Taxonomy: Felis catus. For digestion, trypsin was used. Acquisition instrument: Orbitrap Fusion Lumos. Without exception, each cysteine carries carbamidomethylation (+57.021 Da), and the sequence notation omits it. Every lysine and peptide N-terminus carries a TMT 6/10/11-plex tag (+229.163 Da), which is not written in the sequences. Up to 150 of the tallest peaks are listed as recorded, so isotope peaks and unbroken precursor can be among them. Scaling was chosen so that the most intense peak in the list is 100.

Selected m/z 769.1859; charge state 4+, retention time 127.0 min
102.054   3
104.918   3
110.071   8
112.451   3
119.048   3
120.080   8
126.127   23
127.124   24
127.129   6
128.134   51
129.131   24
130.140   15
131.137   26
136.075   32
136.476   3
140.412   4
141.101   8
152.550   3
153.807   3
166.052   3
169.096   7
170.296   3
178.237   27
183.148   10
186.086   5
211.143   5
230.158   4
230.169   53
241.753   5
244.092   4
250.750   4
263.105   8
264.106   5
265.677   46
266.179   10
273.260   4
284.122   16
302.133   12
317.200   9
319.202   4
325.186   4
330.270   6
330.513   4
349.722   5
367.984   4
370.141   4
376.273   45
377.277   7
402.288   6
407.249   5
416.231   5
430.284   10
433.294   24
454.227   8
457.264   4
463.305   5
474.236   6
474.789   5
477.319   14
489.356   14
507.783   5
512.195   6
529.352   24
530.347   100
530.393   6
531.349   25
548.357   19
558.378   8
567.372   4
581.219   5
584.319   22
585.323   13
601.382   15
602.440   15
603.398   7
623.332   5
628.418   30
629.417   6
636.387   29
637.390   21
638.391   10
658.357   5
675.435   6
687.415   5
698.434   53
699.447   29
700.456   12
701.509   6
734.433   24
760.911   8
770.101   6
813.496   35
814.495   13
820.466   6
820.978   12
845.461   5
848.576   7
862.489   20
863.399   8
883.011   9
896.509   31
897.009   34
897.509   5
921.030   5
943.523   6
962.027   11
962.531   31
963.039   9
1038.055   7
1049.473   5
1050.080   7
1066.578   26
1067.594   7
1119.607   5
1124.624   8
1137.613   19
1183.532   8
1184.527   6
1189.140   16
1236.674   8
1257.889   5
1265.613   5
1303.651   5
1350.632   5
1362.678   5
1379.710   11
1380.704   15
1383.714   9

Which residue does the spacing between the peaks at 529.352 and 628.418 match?
For a gap of 99.066, the match is valine (V), with residue mass 99.068.

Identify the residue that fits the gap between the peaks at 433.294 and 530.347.
Measured gap 97.053 versus residue mass 97.053: a match to proline (P).

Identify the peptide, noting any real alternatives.
SIVVANYEESIKMPINEPAPGK
Certainty: near certain
Other contenders: none found

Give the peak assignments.
y1 at 376.273; y2 at 433.294; y3 at 530.347; y3++ at 265.677; y4 at 601.382; y5 at 698.434; y5++ at 349.722; b1 at 317.200; b2 at 430.284; b3 at 529.352; b4 at 628.418; b6 at 813.496; b12++ at 896.509; b13++ at 962.027; a2 at 402.288; PA-CO internal at 141.101; PA internal at 169.096; PI-CO internal at 183.148; AN internal at 186.086; PI internal at 211.143; NE internal at 244.092; PIN internal at 325.186; PINE internal at 454.227; SIK internal at 558.378; ESIK internal at 687.415; imm(E) at 102.054; imm(Y) at 136.075; intact tag at 230.169; tag reporter at 126.127; tag reporter at 127.124; tag reporter at 127.129; tag reporter at 128.134; tag reporter at 129.131; tag reporter at 130.140; tag reporter at 131.137; y3++ isotope at 266.179; y1 isotope at 377.277; y3 isotope at 531.349; b4 isotope at 629.417; b6 isotope at 814.495; b12++ isotope at 897.009; b12++ 2nd isotope at 897.509

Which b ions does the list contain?
b1, b2, b3, b4, b6, b12 and b13.

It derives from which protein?
4-hydroxyphenylpyruvate dioxygenase (HPD, A0ABI7Z1G3), residues 226 to 247.

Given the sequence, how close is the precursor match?
Theory gives m/z 769.1857; the error is then +0.2 ppm.